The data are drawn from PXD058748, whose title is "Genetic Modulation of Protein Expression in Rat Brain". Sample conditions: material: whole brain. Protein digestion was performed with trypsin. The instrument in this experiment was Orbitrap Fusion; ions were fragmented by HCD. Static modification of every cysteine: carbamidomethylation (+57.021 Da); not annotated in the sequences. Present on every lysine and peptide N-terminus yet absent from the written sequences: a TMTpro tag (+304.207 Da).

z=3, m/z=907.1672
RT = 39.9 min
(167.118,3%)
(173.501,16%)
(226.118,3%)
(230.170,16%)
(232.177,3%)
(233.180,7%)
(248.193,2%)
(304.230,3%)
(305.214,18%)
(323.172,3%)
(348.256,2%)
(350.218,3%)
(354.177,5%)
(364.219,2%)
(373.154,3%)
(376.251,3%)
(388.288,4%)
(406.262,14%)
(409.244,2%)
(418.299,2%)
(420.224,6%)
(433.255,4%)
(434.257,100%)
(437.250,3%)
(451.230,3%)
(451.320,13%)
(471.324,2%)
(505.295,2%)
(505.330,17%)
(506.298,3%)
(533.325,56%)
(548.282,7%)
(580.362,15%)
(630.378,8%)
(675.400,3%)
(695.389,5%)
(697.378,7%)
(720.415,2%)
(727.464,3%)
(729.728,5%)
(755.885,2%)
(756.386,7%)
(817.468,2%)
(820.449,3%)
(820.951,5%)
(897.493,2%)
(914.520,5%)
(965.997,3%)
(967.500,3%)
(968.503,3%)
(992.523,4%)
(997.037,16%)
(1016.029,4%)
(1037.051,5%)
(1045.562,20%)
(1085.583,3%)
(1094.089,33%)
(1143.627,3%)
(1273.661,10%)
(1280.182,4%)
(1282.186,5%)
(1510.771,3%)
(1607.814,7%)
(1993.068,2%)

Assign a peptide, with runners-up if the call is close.
EVPPPQQPLRPPSPAEDEK, 99%

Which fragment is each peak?
y_1+ = 451.320 | y_2+ = 580.362 | y_3+ = 695.389 | y_6+ = 992.523 | y_9+ = 1273.661 | y_12++ = 820.449 | y_15+ = 1993.068 | y_15++ = 997.037 | y_16++ = 1045.562 | y_16+++ = 697.378 | y_17++ = 1094.089 | y_17+++ = 729.728 | y_18++ = 1143.627 | b_1+ = 434.257 | b_2+ = 533.325 | b_3+ = 630.378 | y_16-NH3++ = 1037.051 | y_17-NH3++ = 1085.583 | a_1+ = 406.262 | a_2+ = 505.330 | int. PQ = 226.118 | int. PPQ = 323.172 | int. PQQ = 354.177 | int. PPPQ = 420.224 | int. PPQQ = 451.230 | int. PPPQQ = 548.282 | int. PQQPLR = 720.415 | cleaved tag = 305.214 | y_12++ M+1 = 820.951